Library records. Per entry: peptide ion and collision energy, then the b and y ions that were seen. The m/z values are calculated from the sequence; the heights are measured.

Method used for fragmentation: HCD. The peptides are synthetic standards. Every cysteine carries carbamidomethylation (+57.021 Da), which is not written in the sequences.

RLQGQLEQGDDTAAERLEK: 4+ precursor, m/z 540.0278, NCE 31
147.113|37% (y1)
199.629|3% (b3²⁺)
228.140|5% (b4²⁺)
270.192|17% (b2)
273.174|1% (y4²⁺)
276.155|6% (y2)
292.169|12% (b5²⁺)
348.711|2% (b6²⁺)
373.214|4% (y6²⁺)
383.191|3% (y10³⁺)
389.239|3% (y3)
398.251|30% (b3)
402.198|3% (y11³⁺)
408.732|6% (y7²⁺)
413.233|1% (b7²⁺)
444.885|1% (y12³⁺)
455.272|21% (b4)
459.256|20% (y8²⁺)
505.773|1% (b9²⁺)
516.770|14% (y9²⁺)
545.341|10% (y4)
563.286|2% (b10²⁺)
574.283|4% (y10²⁺)
583.331|100% (b5)
590.291|2% (b16³⁺)
602.794|58% (y11²⁺)
620.799|1% (b11²⁺)
666.823|38% (y12²⁺)
674.383|18% (y5)
696.415|39% (b6)
731.344|24% (y13²⁺)
742.360|1% (b14²⁺)
745.420|22% (y6)
787.886|9% (y14²⁺)
816.457|10% (y7)
825.458|17% (b7)
917.505|10% (y8)
944.456|1% (y17²⁺)
953.516|2% (b8)
1032.532|6% (y9)
1147.559|2% (y10)
1204.580|6% (y11)
1332.639|1% (y12)

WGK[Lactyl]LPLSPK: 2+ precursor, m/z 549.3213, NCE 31
147.113|54% (y1)
244.108|18% (b2)
244.166|49% (y2)
271.171|7% (y5²⁺)
331.198|25% (y3)
427.771|1% (y7²⁺)
444.224|35% (b3)
444.282|4% (y4)
456.282|2% (y8²⁺)
541.334|100% (y5)
557.308|6% (b4)
654.361|1% (b5)
654.419|32% (y6)
767.445|3% (b6)
854.535|25% (y7)
911.556|43% (y8)

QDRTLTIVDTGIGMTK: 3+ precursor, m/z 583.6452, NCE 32
147.113|54% (y1)
244.093|5% (b2)
248.160|19% (y2)
251.124|4% (b4²⁺)
354.191|5% (y7²⁺)
358.190|16% (b6²⁺)
379.201|16% (y3)
414.732|9% (b7²⁺)
436.222|47% (y4)
461.239|14% (y9²⁺)
501.242|6% (b4)
549.307|14% (y5)
572.304|1% (b10²⁺)
606.328|49% (y6)
614.326|22% (b5)
707.376|38% (y7)
715.373|70% (b6)
753.421|1% (y14²⁺)
822.403|100% (y8)
828.457|70% (b7)
921.471|45% (y9)
927.526|8% (b8)
1034.555|2% (y10)
1042.553|1% (b9)
1200.622|5% (b11)

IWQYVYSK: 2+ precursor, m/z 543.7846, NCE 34
147.113|24% (y1)
234.145|51% (y2)
300.171|43% (b2)
397.208|100% (y3)
428.229|7% (b3)
487.243|2% (y7²⁺)
496.277|42% (y4)
591.293|2% (b4)
659.340|67% (y5)
787.398|86% (y6)
940.456|1% (b7)
973.478|57% (y7)

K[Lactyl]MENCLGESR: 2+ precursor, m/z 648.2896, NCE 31
175.119|100% (y1)
262.151|69% (y2)
332.164|53% (b2)
391.194|35% (y3)
448.215|100% (y4)
461.206|72% (b3)
517.718|7% (b8²⁺)
561.299|64% (y5)
575.249|20% (b4)
721.330|1% (y6)

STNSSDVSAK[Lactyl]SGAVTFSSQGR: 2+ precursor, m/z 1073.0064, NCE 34
175.119|17% (y1)
232.140|14% (y2)
303.130|13% (b3)
360.199|8% (y3)
390.162|10% (b4)
447.231|18% (y4)
534.263|21% (y5)
592.221|13% (b6)
681.331|26% (y6)
682.320|8% (b14²⁺)
782.379|63% (y7)
881.448|24% (y8)
952.485|12% (y9)
1009.506|65% (y10)
1096.538|100% (y11)
1296.654|54% (y12)
1367.691|53% (y13)
1454.723|98% (y14)
1553.792|13% (y15)
1668.819|12% (y16)
1755.851|9% (y17)